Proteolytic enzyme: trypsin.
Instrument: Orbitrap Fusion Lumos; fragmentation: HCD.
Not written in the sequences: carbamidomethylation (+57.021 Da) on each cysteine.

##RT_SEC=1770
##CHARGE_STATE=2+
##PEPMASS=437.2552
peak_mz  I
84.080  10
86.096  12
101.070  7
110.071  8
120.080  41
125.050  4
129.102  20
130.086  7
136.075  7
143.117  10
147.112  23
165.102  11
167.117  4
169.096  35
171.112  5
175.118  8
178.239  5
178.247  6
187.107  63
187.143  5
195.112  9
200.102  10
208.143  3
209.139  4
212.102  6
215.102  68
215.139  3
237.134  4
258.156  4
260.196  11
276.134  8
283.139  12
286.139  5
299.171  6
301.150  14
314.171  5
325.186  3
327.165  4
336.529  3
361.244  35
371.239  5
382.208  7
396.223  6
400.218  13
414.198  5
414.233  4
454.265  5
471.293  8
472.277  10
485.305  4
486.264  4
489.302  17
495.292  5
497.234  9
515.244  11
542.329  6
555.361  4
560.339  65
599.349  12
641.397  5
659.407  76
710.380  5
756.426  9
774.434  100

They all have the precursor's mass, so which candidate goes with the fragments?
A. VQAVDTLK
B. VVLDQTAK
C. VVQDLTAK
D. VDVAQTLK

D; VDVAQTLK.

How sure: 99%
Ions assigned:
147.112,y1
260.196,y2
361.244,y3
489.302,y4
560.339,y5
659.407,y6
774.434,y7
215.102,b2
314.171,b3
129.102,y1-H2O
130.086,y1-NH3
471.293,y4-H2O
472.277,y4-NH3
542.329,y5-H2O
641.397,y6-H2O
756.426,y7-H2O
187.107,a2
143.117,internal VA-CO
171.112,internal VA
187.143,internal TL-CO
200.102,internal AQ
215.139,internal TL
283.139,internal AQT-H2O
286.139,internal DVA
299.171,internal VAQ
301.150,internal AQT
400.218,internal VAQT
414.198,internal DVAQ
414.233,internal AQTL
84.080,K-NH3 immonium
86.096,L/I immonium
101.070,Q immonium